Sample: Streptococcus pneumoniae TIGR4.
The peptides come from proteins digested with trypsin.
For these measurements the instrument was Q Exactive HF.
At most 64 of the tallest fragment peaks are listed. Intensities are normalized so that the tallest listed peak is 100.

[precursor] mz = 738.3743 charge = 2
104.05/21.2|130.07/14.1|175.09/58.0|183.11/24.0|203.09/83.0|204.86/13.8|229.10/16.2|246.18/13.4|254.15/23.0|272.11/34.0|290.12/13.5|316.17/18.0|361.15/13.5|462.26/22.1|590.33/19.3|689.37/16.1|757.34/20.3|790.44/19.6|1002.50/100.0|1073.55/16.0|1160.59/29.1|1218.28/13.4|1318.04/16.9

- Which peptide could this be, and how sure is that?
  {"MAISAPDTVQTDVK": "99%"}

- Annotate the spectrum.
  {"246.18": "y2", "462.26": "y4", "689.37": "y6", "790.44": "y7", "1002.50": "y9", "1073.55": "y10", "1160.59": "y11", "203.09": "b2", "316.17": "b3", "175.09": "a2", "104.05": "immonium M"}

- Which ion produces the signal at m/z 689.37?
  The ion observed at m/z 689.37 is y6. It represents the last 6 residues (VQTDVK), charge 1+.

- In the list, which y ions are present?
  y2, y4, y6, y7, y9, y10 and y11.

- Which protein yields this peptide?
  Amino acid ABC transporter, permease protein (SP_1461, A0A0H2UQV7), residues 249 to 262.